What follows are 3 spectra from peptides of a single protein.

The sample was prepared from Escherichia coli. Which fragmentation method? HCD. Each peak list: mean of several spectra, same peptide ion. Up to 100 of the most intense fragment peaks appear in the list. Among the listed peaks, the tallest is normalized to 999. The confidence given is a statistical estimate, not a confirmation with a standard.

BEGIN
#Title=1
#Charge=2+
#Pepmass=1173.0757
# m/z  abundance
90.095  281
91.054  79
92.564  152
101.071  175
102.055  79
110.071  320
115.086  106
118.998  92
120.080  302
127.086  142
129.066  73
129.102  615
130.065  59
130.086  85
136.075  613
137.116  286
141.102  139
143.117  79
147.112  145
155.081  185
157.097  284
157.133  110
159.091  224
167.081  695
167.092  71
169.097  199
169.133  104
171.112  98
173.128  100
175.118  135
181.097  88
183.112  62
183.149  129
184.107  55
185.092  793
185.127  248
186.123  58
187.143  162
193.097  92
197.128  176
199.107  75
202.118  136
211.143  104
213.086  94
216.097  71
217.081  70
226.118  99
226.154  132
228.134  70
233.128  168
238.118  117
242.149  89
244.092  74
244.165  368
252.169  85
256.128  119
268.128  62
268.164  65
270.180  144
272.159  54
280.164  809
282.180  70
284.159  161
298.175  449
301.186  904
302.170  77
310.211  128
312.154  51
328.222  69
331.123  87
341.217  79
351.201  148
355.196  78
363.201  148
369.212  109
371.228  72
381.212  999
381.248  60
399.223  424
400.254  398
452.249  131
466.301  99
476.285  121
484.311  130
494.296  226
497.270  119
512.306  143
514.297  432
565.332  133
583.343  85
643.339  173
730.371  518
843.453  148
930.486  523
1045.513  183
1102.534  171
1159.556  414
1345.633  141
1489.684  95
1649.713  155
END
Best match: LAPSLTLGCGSWGGN[Deamidated]SISENVGPK, 0.99
Matched peaks: y3 at 301.186, int. PSL-H2O at 280.164, y1-H2O at 129.102, y9 at 930.486, y7 at 730.371, int. PSL at 298.175, y5 at 514.297, int. PSLT at 399.223, y12 at 1159.556, y4 at 400.254, y2 at 244.165, b2 at 185.127, immonium W at 159.091, y10 at 1045.513, y6 at 643.339, y11 at 1102.534, y3-NH3 at 284.159, y17 at 1649.713, b4-H2O at 351.201, y8 at 843.453, y1 at 147.112, int. PSLTL at 512.306, y13 at 1345.633, b6-H2O at 565.332, y2-H2O at 226.154, int. LTL-H2O at 310.211, int. APS at 256.128, y5-NH3 at 497.270, int. APS-H2O at 238.118, a2 at 157.133, b4 at 369.212, y15 at 1489.684, int. SEN at 331.123, b6 at 583.343, y1-NH3 at 130.086, immonium E at 102.055, a4 at 341.217, int. SLT at 302.170, b3 at 282.180, int. LTL at 328.222, int. TLG at 272.159

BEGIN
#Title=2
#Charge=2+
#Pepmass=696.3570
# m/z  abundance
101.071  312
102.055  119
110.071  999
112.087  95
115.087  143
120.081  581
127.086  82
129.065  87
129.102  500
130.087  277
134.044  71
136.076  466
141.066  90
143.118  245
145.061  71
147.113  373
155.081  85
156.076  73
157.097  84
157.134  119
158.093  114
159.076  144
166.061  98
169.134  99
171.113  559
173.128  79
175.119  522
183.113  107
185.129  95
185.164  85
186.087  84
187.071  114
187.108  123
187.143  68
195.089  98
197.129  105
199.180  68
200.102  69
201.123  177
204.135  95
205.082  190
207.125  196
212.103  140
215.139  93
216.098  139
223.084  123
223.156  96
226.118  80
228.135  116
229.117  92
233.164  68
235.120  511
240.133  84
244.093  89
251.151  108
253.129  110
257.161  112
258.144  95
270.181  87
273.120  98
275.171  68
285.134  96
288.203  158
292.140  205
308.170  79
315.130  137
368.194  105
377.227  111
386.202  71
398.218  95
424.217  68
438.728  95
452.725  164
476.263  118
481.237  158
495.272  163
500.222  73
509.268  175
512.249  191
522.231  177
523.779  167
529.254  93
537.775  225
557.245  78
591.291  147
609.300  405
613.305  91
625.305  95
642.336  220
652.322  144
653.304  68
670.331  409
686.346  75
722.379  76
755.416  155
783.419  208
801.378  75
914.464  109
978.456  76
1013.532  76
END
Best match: LGSQFHIPHGLAN[Deamidated], 0.99
Matched peaks: immonium H at 110.071, immonium F at 120.081, b2 at 171.113, b6 at 670.331, y6 at 609.300, immonium Q at 101.071, a2 at 143.118, b10(2+) at 537.775, a6 at 642.336, b7 at 783.419, int. PHG at 292.140, y5 at 512.249, y2 at 205.082, b9(2+) at 509.268, int. FHIP at 495.272, a7 at 755.416, b6-H2O at 652.322, int. PHGLA at 476.263, y2-H2O at 187.071, b4-H2O at 368.194, int. GSQ at 273.120, b3 at 258.144, int. FHI at 398.218, b10-NH3(2+) at 529.254, b3-H2O at 240.133, int. HGL at 308.170, y7 at 722.379, int. SQFH at 500.222, b4 at 386.202, y1 at 134.044, b6-NH3 at 653.304

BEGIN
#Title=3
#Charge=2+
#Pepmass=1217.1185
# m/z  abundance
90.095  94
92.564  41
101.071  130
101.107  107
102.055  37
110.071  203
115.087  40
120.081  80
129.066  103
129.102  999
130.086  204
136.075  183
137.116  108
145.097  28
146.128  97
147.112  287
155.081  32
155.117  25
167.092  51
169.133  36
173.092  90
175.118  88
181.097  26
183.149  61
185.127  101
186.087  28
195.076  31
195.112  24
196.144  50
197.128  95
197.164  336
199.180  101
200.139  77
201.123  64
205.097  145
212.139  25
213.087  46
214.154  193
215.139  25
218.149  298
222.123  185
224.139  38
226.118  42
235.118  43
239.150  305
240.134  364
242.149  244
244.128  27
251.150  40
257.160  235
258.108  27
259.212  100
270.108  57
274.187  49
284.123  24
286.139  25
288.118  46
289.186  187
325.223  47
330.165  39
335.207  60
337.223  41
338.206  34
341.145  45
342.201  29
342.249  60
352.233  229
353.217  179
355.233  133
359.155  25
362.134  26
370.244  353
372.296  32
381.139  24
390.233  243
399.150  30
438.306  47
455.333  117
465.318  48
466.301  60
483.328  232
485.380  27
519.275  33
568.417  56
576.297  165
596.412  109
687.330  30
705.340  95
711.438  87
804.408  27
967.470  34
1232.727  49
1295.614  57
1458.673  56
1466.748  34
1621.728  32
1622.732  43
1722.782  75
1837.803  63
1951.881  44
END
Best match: KQILLDTYYGRDYVEGETAAK, 0.99
Matched peaks: y1-H2O at 129.102, b2-NH3 at 240.134, b3 at 370.244, b2-H2O at 239.150, y2 at 218.149, y1 at 147.112, int. QI at 242.149, y4 at 390.233, b2 at 257.160, b4 at 483.328, b3-H2O at 352.233, y1-NH3 at 130.086, int. QI-CO at 214.154, y3 at 289.186, immonium Y at 136.075, b3-NH3 at 353.217, y6 at 576.297, int. QIL at 355.233, immonium Q at 101.071, a4 at 455.333, b5 at 596.412, a1 at 101.107, y7 at 705.340, int. TA at 173.092, b6 at 711.438, y2-H2O at 200.139, y15 at 1722.782, y2-NH3 at 201.123, y16 at 1837.803, a3 at 342.249, b4-NH3 at 466.301, int. GET-H2O at 270.108, y12 at 1295.614, y13 at 1458.673, a5 at 568.417, b4-H2O at 465.318, int. GET at 288.118, int. TAA-H2O at 226.118, int. LDT at 330.165, immonium E at 102.055, b12 at 1466.748, y9 at 967.470, y5 at 519.275, int. TA-H2O at 155.081, y7-H2O at 687.330, int. LLD at 342.201, int. TA-CO at 145.097, int. TAA at 244.128, y8 at 804.408, int. GETA at 359.155, int. VEG at 286.139

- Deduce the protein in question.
  Bifunctional aldehyde-alcohol dehydrogenase AdhE (adhE, P0A9Q7).

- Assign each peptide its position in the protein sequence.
  LAPSLTLGCGSWGGNSISENVGPK (413-436), LGSQFHIPHGLAN (729-741), KQILLDTYYGRDYVEGETAAK (855-875).

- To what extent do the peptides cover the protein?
  Covered residues: 58/891 (7%).